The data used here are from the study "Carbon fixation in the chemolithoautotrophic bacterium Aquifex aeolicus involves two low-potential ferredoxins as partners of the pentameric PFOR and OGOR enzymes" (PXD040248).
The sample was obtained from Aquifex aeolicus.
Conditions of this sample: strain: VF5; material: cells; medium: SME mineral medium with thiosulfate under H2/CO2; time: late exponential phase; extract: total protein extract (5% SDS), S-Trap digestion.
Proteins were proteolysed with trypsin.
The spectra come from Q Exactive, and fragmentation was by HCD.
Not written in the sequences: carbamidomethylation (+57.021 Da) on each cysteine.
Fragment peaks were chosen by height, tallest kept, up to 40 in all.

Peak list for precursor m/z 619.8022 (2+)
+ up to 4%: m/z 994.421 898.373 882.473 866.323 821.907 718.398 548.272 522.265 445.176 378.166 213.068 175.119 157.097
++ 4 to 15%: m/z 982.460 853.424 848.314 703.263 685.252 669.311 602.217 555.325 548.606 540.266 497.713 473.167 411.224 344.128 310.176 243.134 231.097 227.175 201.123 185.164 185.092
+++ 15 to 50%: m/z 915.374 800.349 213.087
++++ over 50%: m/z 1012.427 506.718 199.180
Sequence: LLPDMEETYK 99%
Modified residues: none
Cleavages seen: 7 of 9
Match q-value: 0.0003
Protein's organism: Aquifex aeolicus
Measured neutral mass: 1237.590 Da
Termini: one end was not made by the enzyme
Order not shown by the fragments: Y9-K10
Marked peaks: 310.176: y2 +YK | 411.224: y3 +T | 540.266: y4 +E | 669.311: y5 +E | 800.349: y6 +M | 915.374: y7 +D | 1012.427: y8 +P | 506.718: y8++ | 227.175: b2 +LL | 994.421: y8-H2O | 497.713: y8-H2O++ | 199.180: a2 | 185.092: internal-PD-CO | 213.087: internal-PD | 231.097: internal-ET | 344.128: internal-PDM | 473.167: internal-PDME | 602.217: internal-PDMEE | 703.263: internal-PDMEET